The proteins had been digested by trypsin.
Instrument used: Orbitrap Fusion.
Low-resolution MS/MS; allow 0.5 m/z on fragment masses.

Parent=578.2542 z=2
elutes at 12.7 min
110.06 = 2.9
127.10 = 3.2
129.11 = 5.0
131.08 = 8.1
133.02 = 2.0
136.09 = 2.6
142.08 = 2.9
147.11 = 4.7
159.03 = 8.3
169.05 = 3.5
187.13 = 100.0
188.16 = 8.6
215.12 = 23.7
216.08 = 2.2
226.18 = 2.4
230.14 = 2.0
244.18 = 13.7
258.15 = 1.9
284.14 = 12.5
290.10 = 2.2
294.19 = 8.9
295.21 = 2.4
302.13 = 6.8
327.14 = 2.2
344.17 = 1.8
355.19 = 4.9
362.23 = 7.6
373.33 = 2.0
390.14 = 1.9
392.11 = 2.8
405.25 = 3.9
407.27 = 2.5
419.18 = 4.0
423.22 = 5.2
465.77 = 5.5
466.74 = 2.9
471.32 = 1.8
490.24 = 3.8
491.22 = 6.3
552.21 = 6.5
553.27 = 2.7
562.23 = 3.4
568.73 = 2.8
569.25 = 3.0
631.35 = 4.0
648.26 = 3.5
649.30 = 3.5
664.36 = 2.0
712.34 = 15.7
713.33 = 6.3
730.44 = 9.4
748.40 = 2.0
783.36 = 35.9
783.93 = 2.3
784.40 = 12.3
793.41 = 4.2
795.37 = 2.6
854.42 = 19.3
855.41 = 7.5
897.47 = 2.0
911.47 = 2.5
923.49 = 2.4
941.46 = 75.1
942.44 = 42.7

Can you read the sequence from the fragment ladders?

The neutral mass calculated from the precursor m/z 578.2542 and charge 2+ is 1154.494 Da.

y series from the C-terminal end, starting value H2O + H+ (19.018):
y1 147.11: +128.09 = K/Q
y2 294.19: +147.08 = F
y3 423.22: +129.03 = E
y4 552.21: +128.99 = E
y5 712.34: +160.13 = C(+57.02)
y6 783.36: +71.02 = A
y7 854.42: +71.06 = A
y8 941.46: +87.04 = S
From the last y ion up to MH+: 214.04 = a gap, perhaps D + V, or L/I + T

Reading from the N-terminal end, the b series starts at a proton (1.007):
b2 215.12: +214.11 = a gap, perhaps D + V, or L/I + T
b3 302.13: +87.01 = S

That gives (214.11 Da)SAAC(+57.02)EEF(K/Q); these steps do not settle the rest.

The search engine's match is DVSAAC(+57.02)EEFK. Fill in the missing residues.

214.11 = DV (calculated 214.095)
Whole peptide: calculated 1154.491 Da, measured 1154.494.

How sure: 99%
Peak annotations:
m/z 147.11: y_1
m/z 294.19: y_2
m/z 423.22: y_3
m/z 552.21: y_4
m/z 712.34: y_5
m/z 783.36: y_6
m/z 854.42: y_7
m/z 941.46: y_8
m/z 215.12: b_2
m/z 302.13: b_3
m/z 129.11: y_1-H2O
m/z 405.25: y_3-H2O
m/z 923.49: y_8-H2O
m/z 284.14: b_3-H2O
m/z 355.19: b_4-H2O
m/z 187.13: a_2
m/z 569.25: p-H2O(2+)
m/z 553.27: y_4+i
m/z 713.33: y_5+i
m/z 855.41: y_7+i
m/z 942.44: y_8+i